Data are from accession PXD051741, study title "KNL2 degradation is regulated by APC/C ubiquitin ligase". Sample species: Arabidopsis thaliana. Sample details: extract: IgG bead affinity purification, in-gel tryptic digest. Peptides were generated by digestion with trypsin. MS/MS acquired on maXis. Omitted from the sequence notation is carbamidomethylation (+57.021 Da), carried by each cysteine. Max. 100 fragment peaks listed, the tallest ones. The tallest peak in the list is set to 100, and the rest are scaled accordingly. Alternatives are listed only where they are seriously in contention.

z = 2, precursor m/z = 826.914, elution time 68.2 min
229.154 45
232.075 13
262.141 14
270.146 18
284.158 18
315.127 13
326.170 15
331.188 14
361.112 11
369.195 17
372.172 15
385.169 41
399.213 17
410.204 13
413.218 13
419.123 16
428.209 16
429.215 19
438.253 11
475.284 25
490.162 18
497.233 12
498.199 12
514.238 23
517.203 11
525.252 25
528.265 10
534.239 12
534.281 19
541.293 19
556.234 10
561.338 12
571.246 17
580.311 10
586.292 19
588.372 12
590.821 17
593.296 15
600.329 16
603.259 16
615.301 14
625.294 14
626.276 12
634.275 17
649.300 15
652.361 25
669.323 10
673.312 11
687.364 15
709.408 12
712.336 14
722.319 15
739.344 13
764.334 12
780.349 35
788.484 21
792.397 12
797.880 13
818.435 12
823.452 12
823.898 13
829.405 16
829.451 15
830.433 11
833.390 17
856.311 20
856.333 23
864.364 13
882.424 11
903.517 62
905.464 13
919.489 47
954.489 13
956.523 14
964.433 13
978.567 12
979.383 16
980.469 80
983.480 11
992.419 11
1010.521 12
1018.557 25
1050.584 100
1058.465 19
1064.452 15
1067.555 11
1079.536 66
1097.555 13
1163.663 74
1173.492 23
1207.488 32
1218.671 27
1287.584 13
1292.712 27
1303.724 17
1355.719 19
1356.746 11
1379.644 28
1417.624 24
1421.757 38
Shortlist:
- ACEELFDSLLSGIAK (99%)
Chemical formula: C72H117N17O25S | Monoisotopic mass: 1651.8127 Da | Share of listed intensity explained: 21% | Bonds covered: 8 of 14 | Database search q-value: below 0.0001 | Measured neutral mass: 1651.813 Da | Order not shown by the fragments: A1-C2, S8-L9, S11-K15
Explained peaks:
b2 232.075
b3 361.112
internal-CEE 419.123
y5 475.284
b4 490.162
y6 588.372
y8 788.484
y9 903.517
y10 1050.584
y11 1163.663
y12 1292.712
y13 1421.757